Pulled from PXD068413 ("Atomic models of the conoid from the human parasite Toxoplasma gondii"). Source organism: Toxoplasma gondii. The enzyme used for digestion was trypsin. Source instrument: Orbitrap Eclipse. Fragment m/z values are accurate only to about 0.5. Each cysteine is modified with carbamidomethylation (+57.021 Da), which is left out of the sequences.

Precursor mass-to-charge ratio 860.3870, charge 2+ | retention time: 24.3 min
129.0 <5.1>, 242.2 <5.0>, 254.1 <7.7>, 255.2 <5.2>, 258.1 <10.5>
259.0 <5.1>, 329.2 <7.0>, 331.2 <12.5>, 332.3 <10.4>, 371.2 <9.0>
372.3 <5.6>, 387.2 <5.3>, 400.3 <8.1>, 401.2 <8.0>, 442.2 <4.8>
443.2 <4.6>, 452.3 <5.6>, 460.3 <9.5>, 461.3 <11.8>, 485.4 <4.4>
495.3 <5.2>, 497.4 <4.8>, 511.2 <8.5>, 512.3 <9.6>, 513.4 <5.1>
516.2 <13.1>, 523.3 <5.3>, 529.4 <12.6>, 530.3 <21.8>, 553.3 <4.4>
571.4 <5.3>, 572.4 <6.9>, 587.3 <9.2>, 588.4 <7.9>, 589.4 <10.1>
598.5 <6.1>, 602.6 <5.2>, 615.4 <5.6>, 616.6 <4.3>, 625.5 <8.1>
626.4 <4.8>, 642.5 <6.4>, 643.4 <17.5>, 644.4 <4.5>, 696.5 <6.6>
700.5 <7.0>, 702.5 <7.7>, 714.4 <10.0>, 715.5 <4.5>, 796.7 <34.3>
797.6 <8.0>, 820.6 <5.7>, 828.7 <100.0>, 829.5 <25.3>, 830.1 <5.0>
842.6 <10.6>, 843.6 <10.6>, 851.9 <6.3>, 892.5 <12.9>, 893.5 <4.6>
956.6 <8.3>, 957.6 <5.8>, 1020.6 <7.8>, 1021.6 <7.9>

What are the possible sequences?
[Gln->pyro-Glu]-QM[Oxidation]QEALKQEEM[Oxidation]SPR
Confidence in the match: 0.99
Could also be: -

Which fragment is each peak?
828.7: b7, 516.2: b4, 892.5: y7, 587.3: b5, 956.6: b8, 1020.6: y8, 700.5: b6, 957.6: b8 M+1, 387.2: b3, 242.2: b2-NH3, 893.5: y7 M+1